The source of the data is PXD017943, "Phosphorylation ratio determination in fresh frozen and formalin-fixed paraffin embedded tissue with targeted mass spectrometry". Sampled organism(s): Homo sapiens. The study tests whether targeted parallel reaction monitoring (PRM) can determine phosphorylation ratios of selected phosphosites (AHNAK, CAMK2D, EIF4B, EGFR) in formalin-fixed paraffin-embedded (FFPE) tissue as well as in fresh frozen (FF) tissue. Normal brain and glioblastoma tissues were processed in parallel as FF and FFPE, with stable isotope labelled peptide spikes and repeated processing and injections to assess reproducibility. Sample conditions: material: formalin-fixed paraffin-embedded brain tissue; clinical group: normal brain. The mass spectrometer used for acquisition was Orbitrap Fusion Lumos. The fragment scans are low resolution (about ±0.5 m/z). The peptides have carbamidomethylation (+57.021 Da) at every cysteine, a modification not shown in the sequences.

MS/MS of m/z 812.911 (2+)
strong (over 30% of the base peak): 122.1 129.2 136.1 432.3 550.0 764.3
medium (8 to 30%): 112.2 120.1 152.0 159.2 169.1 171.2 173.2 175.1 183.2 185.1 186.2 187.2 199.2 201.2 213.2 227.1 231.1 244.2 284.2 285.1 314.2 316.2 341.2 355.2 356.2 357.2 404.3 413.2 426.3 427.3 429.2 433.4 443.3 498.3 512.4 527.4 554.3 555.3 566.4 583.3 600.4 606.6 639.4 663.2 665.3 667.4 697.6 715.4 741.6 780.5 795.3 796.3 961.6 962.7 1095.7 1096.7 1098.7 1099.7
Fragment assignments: y4 at 527.4; b4 at 432.3; b7 +PVS at 715.4; b9 +FV at 961.6; b10 +H at 1098.7; b10^2 at 550.0; y3-98 at 316.2; y4-98 at 429.2; y5-98 at 566.4; y6-98 at 665.3; y10-98 at 1095.7; b2-17 at 169.1; b5-17 at 512.4; a4 at 404.3; a6 at 600.4; b13-98^2 or b7-18 at 697.6; prec-98^2 at 764.3; imm. F at 120.1; b4 isotope at 433.4; b9 isotope at 962.7
ID: KGVFPVSFVHILS[+79.9663]D [very strong, 99%]
Modifications: phosphorylation on S13
Elemental formula: C74H114N17O22P
Intensity explained: 40%
Bonds covered: 4 of 13
Source protein: Arf-GAP with SH3 domain, ANK repeat and PH domain-containing protein 1 (ASAP1, Q9ULH1)
Protein positions: 1116-1129
Taxon: Homo sapiens